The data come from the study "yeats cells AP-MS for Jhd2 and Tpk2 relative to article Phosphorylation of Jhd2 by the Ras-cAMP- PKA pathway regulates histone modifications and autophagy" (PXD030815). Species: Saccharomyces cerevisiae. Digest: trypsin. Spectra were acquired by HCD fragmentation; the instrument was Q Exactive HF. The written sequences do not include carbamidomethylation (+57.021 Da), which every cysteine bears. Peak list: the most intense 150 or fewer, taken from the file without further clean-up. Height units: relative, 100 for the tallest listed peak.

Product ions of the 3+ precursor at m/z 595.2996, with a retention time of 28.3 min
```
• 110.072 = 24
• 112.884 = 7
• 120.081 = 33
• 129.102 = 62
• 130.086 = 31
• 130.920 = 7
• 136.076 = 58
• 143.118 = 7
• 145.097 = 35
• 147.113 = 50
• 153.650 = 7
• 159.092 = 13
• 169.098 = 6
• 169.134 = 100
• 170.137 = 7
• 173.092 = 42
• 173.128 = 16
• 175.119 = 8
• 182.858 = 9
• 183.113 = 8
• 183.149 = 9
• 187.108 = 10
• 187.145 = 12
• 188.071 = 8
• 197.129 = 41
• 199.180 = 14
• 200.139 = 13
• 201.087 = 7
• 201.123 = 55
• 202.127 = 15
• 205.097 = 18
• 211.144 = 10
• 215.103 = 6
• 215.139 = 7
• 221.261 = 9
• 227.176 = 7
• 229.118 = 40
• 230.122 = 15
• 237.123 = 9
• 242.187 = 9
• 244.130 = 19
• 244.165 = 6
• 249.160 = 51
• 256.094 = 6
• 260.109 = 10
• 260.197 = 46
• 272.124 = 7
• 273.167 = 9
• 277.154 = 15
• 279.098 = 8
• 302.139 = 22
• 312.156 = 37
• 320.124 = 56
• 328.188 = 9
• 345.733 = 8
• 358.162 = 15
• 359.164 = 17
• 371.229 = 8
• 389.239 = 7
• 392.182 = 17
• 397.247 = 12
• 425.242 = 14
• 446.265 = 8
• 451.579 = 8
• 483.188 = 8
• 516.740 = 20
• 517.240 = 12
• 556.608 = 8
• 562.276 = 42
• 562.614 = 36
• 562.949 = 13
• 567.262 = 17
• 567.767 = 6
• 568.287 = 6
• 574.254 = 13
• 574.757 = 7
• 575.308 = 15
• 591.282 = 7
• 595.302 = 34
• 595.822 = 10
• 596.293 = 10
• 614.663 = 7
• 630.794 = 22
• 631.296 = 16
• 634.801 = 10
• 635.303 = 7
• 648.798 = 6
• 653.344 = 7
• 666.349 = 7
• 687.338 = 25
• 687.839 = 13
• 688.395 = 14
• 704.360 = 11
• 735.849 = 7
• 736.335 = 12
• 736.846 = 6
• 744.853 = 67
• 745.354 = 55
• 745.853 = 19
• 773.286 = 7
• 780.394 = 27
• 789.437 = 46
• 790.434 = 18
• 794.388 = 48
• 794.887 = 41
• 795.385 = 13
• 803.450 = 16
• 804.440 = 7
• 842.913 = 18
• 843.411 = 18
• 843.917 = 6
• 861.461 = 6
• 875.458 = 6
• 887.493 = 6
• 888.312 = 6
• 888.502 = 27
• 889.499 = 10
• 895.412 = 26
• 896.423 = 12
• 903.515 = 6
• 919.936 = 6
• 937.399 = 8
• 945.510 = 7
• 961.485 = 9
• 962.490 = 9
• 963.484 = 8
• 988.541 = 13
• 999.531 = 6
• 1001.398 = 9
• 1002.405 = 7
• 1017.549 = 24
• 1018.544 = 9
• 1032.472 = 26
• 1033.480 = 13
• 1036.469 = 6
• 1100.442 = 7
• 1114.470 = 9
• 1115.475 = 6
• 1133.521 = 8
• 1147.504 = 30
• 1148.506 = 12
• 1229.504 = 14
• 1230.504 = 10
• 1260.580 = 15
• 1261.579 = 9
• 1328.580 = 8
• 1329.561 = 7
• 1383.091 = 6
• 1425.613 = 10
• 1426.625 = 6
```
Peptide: VPVDILDHDNNYELK - very high, 99%
PTMs: none
Theoretical neutral mass: 1782.8788 Da
Bond coverage: 13 of 14
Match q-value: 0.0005
Protein: Heat shock protein 26 (HSP26, P15992)
Residues: 93-107
Precursor neutral mass: 1782.877 Da
Cleavage: one end was not made by the enzyme
Order not fixed by the main ion series: N11-Y12
What each peak is: 169.134 is a2; 744.853 is y12++; 129.102 is y1-H2O; 136.076 is immonium Y; 745.354 is y12++ M+1; 147.113 is y1; 794.388 is y13++; 260.197 is y2; 562.276 is y14+++; 794.887 is y13++ M+1; 197.129 is b2; 312.156 is int PVD; 562.614 is y14+++ M+1; 595.302 is prec+++; 130.086 is y1-NH3; 1147.504 is y9; 780.394 is y6; 1032.472 is y8; 895.412 is y7; 687.338 is y11++; 110.072 is immonium H; 630.794 is y10++; 516.740 is y8++; 745.853 is y12++ M+2; 842.913 is y14++; 843.411 is y14++ M+1; 631.296 is y10++ M+1; 1260.580 is y10; 425.242 is int PVDI; 795.385 is y13++ M+2; 687.839 is y11++ M+1; 562.949 is y14+++ M+2; 1033.480 is y8 M+1; 574.254 is y9++; 736.335 is y12-NH3++; 896.423 is y7 M+1; 1148.506 is y9 M+1; 517.240 is y8++ M+1; 242.187 is y2-H2O; 1261.579 is y10 M+1; 328.188 is int VDI; 371.229 is y3-H2O; 574.757 is y9++ M+1; 666.349 is y5; 735.849 is y12-H2O++; 170.137 is a2 M+1; 389.239 is y3; 843.917 is y14++ M+2